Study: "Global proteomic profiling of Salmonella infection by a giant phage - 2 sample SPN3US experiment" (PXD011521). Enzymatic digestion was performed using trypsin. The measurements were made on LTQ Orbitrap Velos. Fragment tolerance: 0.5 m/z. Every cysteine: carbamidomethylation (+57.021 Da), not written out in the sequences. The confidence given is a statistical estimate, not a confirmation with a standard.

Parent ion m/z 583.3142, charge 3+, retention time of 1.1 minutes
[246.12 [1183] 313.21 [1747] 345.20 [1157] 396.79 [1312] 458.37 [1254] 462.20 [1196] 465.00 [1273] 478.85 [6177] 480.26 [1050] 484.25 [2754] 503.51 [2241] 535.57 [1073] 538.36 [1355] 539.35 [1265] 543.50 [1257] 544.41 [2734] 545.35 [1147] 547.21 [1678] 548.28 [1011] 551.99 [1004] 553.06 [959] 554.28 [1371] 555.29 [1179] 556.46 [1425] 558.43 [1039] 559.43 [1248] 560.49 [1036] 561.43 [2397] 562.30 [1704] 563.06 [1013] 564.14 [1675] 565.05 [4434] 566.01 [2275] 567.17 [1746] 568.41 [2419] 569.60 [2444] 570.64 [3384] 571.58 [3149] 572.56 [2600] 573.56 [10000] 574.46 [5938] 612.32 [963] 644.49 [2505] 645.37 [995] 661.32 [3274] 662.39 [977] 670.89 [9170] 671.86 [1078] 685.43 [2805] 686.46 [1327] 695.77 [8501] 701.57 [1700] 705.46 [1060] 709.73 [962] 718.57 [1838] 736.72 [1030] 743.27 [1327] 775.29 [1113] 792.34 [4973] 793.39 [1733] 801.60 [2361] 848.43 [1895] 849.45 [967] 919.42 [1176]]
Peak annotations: 547.21 [y5] | 661.32 [y6] | 792.34 [y7] | 503.51 [y9^2+] | 718.57 [y13^2+] | 313.21 [b3] | 478.85 [b9^2+] | 544.41 [b10^2+] | 701.57 [b13^2+] | 801.60 [b15^2+ or y15-18^2+] | 662.39 [y6 13C] | 793.39 [y7 13C]
Top candidate: KIAPGLYNVMNSIAEK 0.99
Modified residues: none | Theoretical neutral mass: 1746.9338 Da | Error: -7.5 ppm | Bonds covered: 6 of 15 | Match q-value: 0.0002